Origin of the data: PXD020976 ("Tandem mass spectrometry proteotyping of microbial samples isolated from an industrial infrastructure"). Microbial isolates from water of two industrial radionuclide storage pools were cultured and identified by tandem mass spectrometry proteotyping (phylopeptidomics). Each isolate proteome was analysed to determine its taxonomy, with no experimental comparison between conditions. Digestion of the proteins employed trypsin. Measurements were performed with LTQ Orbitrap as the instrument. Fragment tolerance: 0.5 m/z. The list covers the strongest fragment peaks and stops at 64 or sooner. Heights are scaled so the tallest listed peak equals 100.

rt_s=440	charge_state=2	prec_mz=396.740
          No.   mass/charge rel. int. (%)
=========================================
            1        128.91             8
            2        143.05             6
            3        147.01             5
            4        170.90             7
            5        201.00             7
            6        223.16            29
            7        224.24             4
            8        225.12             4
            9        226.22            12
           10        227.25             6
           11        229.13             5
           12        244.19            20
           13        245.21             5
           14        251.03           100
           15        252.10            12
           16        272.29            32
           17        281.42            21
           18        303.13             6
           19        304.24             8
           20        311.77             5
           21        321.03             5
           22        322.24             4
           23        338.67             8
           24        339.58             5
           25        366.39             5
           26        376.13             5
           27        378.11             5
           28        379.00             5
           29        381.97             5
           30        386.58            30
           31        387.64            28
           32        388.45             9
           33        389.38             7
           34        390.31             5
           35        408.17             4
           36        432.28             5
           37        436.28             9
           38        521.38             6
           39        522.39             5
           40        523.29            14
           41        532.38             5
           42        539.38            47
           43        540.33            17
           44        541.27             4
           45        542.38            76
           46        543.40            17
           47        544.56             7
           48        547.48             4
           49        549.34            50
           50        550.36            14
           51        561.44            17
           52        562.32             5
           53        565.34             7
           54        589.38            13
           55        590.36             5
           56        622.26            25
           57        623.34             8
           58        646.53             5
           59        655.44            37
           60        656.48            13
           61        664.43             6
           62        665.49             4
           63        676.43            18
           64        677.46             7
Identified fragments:
mz,ion
223.16,a2+
226.22,y2-H2O+
244.19,y2+
251.03,b2+
304.24,b3-H2O+
322.24,b3+
436.28,b4+
521.38,a5+
532.38,b5-NH3+
542.38,y5+
543.40,y5+ isotope
549.34,b5+
550.36,b5+ isotope
646.53,b6+
655.44,y6+
656.48,y6+ isotope
Suggested sequence: HLANLPK, firm
Chemical formula: C36H61N11O9
Explained intensity: 46%
Protein: Adenosine kinase (LEL_08168, A0A168F2Y7)
Residues: 244-250